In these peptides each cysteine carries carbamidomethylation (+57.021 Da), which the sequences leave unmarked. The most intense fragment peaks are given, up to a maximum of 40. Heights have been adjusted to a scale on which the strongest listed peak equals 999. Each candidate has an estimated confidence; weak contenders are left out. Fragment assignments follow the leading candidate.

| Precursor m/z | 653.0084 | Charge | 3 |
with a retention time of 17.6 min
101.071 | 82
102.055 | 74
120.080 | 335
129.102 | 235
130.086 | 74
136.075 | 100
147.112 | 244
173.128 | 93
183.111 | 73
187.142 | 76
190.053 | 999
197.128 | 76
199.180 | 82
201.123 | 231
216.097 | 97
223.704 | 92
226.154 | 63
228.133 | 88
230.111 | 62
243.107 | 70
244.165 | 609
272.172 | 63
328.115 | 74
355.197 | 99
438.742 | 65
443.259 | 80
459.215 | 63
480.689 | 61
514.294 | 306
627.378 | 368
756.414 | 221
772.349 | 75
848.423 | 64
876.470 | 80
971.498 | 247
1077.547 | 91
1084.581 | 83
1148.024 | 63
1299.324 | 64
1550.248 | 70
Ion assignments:
y1 147.11
y2 244.17
y4 443.26
y5 514.29
y6 627.38
y7 756.41
y9 971.50
y10 1084.58
b1 190.05
b6 772.35
y1-18 129.10
y1-17 130.09
y2-18 226.15
y3-17 355.20
int(IS-28) 173.13
int(IS-18) 183.11
int(IS) 201.12
int(SQ) 216.10
int(LN) 228.13
int(NQ) 243.11
Q immonium 101.07
E immonium 102.06
Top hit: [+42.0106]-M[+15.9949]LNQNLTISQEIAAQPK
Match confidence: confident, 99%
Alternative assignments: n/a
PTMs: acetylation on the N-terminus and oxidation on M1; Formula: C83H141N23O29S; Precursor error: +2.4 ppm; Cleavages seen: 10 of 16; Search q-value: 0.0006; From protein: Glutamate dehydrogenase 2 (glud2, Q54VI3); Position in protein: 1-17; Protein's organism: Dictyostelium discoideum; Precursor neutral mass: 1956.003 Da; Stretches of unproven order: L2-L6, S9-Q10, A14-Q15

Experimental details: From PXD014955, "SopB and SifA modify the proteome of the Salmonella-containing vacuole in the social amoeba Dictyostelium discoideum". The study covers Dictyostelium discoideum and Salmonella enterica subsp. enterica serovar Typhimurium str. 14028S. Conditions of this sample: fraction: gel slice 4. Proteins were digested with trypsin. The instrument in this experiment was Q Exactive; ions were fragmented by HCD.